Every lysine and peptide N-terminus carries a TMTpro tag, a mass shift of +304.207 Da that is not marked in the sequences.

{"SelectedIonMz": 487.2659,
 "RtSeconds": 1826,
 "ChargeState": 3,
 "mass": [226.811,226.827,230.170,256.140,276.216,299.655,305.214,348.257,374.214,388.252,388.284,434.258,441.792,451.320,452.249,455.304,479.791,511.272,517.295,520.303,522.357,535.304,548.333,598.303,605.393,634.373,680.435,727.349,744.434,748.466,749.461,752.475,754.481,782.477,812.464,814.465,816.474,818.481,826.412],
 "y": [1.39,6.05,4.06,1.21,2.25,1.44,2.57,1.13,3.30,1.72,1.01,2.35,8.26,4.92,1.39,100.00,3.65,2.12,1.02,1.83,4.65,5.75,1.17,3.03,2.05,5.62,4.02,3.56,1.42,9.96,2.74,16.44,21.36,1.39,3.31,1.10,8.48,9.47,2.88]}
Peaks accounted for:
y4++ 256.140
y5++ 299.655
intact tag 305.214
y3 374.214
b1 434.258
y4 511.272
b2-H2O 517.295
b2 535.304
y5 598.303
b3 634.373
y6 727.349
y7 826.412
Best match: ETVVESHAQR
Estimated confidence: strong, 90%
Could also be: none found
Modified residues: only the fixed ones | Formula: C55[13C]7H103N17[15N]2O21 | Calculated mass: 1458.7751 Da | Mass error: +0.5 ppm | Bonds covered: 7 of 9 | From protein: Uncharacterized protein (Bd1038, Q6MP29) | Location: 167-176 | Measured neutral mass: 1458.776 Da | Residues the ladder does not order: A8-R10

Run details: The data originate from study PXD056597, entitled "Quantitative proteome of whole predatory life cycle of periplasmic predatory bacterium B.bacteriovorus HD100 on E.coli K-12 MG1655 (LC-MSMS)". The sample was obtained from Bdellovibrio bacteriovorus HD100. Digestion enzyme: trypsin. The instrument in this experiment was Orbitrap Fusion Lumos.